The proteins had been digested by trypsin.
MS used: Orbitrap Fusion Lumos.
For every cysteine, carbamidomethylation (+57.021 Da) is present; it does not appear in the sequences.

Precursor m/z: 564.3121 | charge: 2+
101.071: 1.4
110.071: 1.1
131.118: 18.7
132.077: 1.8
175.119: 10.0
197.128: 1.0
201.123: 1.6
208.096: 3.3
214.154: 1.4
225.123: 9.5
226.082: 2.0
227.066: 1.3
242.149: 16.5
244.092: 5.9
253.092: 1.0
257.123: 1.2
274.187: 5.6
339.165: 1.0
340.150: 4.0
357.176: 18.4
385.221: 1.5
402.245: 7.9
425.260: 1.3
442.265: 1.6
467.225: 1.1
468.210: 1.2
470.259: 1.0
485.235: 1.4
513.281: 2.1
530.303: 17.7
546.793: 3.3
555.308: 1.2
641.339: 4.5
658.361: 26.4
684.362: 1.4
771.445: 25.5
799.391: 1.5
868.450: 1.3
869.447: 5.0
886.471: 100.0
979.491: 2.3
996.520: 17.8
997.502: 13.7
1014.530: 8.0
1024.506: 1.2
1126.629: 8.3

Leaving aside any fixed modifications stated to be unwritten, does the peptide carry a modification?
Modifications to report: none.

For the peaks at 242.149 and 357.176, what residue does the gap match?
The spacing of 115.027 matches aspartate (D), whose residue mass is 115.027.

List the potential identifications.
LQDLQQQVR
Assignment confidence: 0.99

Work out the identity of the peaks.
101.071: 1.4 Imm-Q
110.071: 1.1 ?
131.118: 18.7 ?
132.077: 1.8 ?
175.119: 10.0 y1
197.128: 1.0 ?
201.123: 1.6 ?
208.096: 3.3 ?
214.154: 1.4 a2
225.123: 9.5 b2-17
226.082: 2.0 ?
227.066: 1.3 ?
242.149: 16.5 b2
244.092: 5.9 internal QD
253.092: 1.0 ?
257.123: 1.2 internal QQ
274.187: 5.6 y2
339.165: 1.0 b3-18
340.150: 4.0 b3-17
357.176: 18.4 b3
385.221: 1.5 y3-17
402.245: 7.9 y3
425.260: 1.3 ?
442.265: 1.6 a4
467.225: 1.1 ?
468.210: 1.2 ?
470.259: 1.0 b4
485.235: 1.4 internal QDLQ
513.281: 2.1 y4-17
530.303: 17.7 y4
546.793: 3.3 ?
555.308: 1.2 p-18(2+)
641.339: 4.5 y5-17
658.361: 26.4 y5
684.362: 1.4 ?
771.445: 25.5 y6
799.391: 1.5 ?
868.450: 1.3 ?
869.447: 5.0 y7-17
886.471: 100.0 y7
979.491: 2.3 ?
996.520: 17.8 y8-18
997.502: 13.7 y8-17
1014.530: 8.0 y8
1024.506: 1.2 ?
1126.629: 8.3 ?

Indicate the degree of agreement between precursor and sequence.
Since the calculated m/z is 564.3120, the error works out to +0.2 ppm.

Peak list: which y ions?
y1, y2, y3, y4, y5, y6, y7 and y8.